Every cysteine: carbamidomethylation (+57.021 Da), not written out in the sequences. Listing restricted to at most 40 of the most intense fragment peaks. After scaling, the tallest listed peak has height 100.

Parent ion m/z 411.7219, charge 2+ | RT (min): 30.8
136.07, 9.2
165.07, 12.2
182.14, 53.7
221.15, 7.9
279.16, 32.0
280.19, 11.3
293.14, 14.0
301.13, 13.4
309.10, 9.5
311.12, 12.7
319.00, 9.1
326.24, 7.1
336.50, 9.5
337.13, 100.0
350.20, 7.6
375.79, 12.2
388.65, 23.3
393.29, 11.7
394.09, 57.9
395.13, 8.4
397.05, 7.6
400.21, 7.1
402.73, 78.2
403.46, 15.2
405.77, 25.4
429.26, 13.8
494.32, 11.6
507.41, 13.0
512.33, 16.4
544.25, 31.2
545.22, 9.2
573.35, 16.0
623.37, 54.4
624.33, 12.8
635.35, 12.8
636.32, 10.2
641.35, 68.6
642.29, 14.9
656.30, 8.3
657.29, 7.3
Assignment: SVNKDIF
Assignment confidence: 0.55
Lower-ranked matches: GDKKDIF - 0.20; none of these - 0.25
Observed mass: 821.429 Da
Annotated peaks under the best match:
mz,ion
279.16,y2
301.13,b3
394.09,y3
395.13,y3 M+1
402.73,parent-H2O++
429.26,b4
544.25,b5
545.22,b5 M+1
636.32,y5

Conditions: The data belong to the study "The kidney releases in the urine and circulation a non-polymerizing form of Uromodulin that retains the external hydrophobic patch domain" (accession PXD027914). The origin of the sample is Homo sapiens. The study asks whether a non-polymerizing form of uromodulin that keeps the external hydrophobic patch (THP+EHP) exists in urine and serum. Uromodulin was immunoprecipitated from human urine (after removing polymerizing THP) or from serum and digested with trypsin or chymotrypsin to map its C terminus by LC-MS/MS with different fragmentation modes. Sample conditions: method: Orbitrap Fusion Lumos, chymotrypsin digest, CID. The proteins had been digested by chymotrypsin. Fragmented by CID. Fragment tolerance: 0.5 m/z.